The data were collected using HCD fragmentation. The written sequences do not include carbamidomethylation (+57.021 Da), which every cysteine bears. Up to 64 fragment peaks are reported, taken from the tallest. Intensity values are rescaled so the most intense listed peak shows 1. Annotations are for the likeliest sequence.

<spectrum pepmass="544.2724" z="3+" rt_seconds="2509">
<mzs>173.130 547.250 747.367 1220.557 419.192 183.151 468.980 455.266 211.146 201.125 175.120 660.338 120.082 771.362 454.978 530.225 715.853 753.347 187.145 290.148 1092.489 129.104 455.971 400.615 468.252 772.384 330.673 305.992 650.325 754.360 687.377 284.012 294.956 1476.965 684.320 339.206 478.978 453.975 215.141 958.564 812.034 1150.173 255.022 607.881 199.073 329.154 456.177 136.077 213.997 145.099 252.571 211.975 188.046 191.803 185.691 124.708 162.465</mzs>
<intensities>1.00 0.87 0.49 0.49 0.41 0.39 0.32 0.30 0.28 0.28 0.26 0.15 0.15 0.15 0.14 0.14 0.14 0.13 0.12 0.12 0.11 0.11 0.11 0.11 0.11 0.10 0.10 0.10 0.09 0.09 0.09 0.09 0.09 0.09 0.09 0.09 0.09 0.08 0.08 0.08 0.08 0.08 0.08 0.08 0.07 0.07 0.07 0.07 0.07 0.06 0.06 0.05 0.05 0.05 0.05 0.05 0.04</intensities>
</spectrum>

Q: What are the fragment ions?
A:
175.120 → y1+
290.148 → y2+
419.192 → y3+
547.250 → y4+
660.338 → y5+
330.673 → y5++
747.367 → y6+
1092.489 → y9+
1220.557 → y11+
715.853 → y13++
772.384 → y14++
201.125 → b2+
530.225 → y4-NH3+
173.130 → a2+
183.151 → IP-CO internal
211.146 → IP internal
339.206 → PIAG internal
468.252 → PIAGE internal

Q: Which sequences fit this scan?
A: SIPIAGESESLQEDR (99%)

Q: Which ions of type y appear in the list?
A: y1, y2, y3, y4, y5, y6, y9, y11, y13 and y14.

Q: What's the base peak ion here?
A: Ion a2+ is the peak at m/z 173.130: the first 2 residues (SI), charge 1+, minus CO.